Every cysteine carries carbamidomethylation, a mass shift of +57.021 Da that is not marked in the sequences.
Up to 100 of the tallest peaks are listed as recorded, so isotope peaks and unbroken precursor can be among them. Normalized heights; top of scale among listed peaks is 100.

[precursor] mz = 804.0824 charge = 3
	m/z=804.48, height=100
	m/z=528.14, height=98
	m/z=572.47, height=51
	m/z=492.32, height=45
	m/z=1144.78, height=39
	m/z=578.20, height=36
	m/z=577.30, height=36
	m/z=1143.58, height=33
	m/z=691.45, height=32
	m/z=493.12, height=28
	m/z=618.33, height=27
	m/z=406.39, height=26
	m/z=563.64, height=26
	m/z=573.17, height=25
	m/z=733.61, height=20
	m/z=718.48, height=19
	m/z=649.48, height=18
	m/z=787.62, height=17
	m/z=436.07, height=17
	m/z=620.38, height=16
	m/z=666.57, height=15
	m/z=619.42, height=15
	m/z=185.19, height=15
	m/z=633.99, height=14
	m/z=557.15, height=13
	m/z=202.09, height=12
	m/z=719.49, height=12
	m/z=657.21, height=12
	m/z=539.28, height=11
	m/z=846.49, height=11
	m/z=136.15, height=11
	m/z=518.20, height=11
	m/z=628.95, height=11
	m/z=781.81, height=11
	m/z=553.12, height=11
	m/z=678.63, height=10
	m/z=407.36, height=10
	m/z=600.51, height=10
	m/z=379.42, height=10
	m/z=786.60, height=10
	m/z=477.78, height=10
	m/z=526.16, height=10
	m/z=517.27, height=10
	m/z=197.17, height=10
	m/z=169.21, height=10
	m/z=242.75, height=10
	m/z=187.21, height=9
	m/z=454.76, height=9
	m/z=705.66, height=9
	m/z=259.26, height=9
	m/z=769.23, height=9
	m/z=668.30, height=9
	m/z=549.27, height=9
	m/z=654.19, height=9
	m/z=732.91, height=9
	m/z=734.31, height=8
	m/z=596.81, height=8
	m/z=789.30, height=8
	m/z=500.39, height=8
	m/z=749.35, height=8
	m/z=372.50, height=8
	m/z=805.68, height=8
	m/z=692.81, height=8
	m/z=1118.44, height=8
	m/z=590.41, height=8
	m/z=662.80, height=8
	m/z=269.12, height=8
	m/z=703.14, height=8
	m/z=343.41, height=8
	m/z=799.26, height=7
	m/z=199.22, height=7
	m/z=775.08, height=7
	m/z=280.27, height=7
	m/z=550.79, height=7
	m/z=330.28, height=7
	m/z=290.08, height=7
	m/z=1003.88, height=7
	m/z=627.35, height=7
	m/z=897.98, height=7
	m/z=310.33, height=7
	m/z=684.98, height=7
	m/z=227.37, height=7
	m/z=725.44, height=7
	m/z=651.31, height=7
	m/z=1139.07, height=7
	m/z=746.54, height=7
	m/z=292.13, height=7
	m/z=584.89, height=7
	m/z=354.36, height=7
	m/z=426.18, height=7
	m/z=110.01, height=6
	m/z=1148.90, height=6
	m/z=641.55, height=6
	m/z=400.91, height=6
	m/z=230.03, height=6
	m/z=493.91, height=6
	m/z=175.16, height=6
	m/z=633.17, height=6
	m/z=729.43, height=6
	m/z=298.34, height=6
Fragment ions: 175.16 y(1), 185.19 b(2)-NH3, 202.09 b(2), 259.26 b(3), 406.39 b(4), 492.32 b(11)^2+, 500.39 y(4)-NH3, 517.27 y(4), 528.14 b(12)^2+, 572.47 y(10)^2+, 577.30 b(13)^2+, 600.51 b(6) or y(5)-H2O, 618.33 y(5), 628.95 y(11)^2+, 633.99 b(14)^2+, 657.21 b(7), 678.63 y(12)^2+, 733.61 y(6), 799.26 b(9), 846.49 y(7), 1118.44 b(23)^2+, 1143.58 y(10)
Call: NSGM(+15.99)PPGAAAIAVLPVTLDTPMNR selected as M+1
Confidence: 0.90
PTMs: oxidation on M4 | Monoisotopic mass: 2408.2192 Da | Matched intensity: 34% | Bond coverage: 14 of 23 | Residues whose order the peaks leave open: N1-S2, P5-G7, A10-I11, P15-T17, P21-N23

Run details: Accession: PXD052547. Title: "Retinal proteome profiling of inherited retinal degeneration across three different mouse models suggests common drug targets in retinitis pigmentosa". In terms of species, the sample is from Mus musculus. Recorded for this sample: material: retina; genotype: RhoP23H/WT heterozygous; health: retinitis pigmentosa model (autosomal dominant). Enzyme used for proteolysis: trypsin. Fragment spectra were generated by HCD and measured on Orbitrap Fusion Lumos. Fragment masses are of low resolution, good to about 0.5 m/z.